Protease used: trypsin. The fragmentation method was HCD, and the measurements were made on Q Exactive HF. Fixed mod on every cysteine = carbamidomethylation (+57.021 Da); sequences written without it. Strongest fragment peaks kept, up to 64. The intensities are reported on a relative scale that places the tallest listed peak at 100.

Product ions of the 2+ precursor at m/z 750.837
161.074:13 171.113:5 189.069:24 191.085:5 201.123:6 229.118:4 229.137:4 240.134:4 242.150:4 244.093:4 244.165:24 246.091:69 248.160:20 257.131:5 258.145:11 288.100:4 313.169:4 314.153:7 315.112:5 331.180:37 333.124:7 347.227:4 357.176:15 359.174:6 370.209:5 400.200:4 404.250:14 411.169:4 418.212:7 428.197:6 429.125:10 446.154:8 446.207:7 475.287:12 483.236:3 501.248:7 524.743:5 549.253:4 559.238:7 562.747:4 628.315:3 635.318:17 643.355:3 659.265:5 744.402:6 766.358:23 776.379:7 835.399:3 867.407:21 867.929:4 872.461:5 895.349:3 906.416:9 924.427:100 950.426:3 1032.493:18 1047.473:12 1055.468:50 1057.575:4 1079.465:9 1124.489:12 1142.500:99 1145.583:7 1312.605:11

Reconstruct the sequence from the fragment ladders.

At charge 2+, a precursor m/z of 750.837 gives a neutral mass of 1499.659 Da.

The y-ion series, read from the C-terminus, with a start of 19.018 (water plus a proton):
y2 248.160: +229.142 = a gap that may be K + T (this step gives no order)
y3 347.227: +99.067 = V
y4 404.250: +57.023 = G
y5 475.287: +71.037 = A
y6 635.318: +160.031 = C(+57.02)
y7 766.358: +131.040 = M
y8 867.407: +101.049 = T
y9 924.427: +57.020 = G
y10 1055.468: +131.041 = M
y11 1142.500: +87.032 = S
y13 1312.605: +170.105 = a gap that may be A + V, or G + L/I (this step gives no order)
From: last y ion; to: whole peptide (MH+); difference: 188.06 = a gap that may be G + M, or S + T (this step gives no order)

b ions, from the N-terminus, starting at a proton (1.007):
b2 189.069: +188.062 = a gap that may be G + M, or S + T (this step gives no order)
b3 246.091: +57.022 = G
b4 359.174: +113.083 = L/I
b5 446.207: +87.033 = S

Sequence with mass gaps: <188.062>GLSMGTMCAGV<229.142>. L is written for L/I.

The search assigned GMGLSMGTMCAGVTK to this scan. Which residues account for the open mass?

Gap 188.062 -> GM (188.062)
Gap 229.142 -> TK (229.143)
Calculated mass 1499.660 Da; observed 1499.659 Da.

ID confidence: 0.99
Identified fragments: 161.074 = a2, 171.113 = internal-GL, 189.069 = b2, 201.123 = internal-LS, 240.134 = internal-GLS-H2O, 246.091 = b3, 248.160 = y2, 258.145 = internal-GLS, 331.180 = a4, 347.227 = y3, 359.174 = b4, 404.250 = y4, 418.212 = a5, 428.197 = b5-H2O, 446.207 = b5, 475.287 = y5, 559.238 = b6-H2O, 562.747 = y11-H2O++, 635.318 = y6, 766.358 = y7, 867.407 = y8, 906.416 = y9-H2O, 924.427 = y9, 1055.468 = y10, 1124.489 = y11-H2O, 1142.500 = y11, 1312.605 = y13
Likely also present: IDQLCQTWNVPK, 2+, precursor 751.38. Ions: 229.118 = b2, 244.165 = y2, 357.176 = b3, 643.355 = y5, 744.402 = y6, 872.461 = y7, 1032.493 = y8, 1145.583 = y9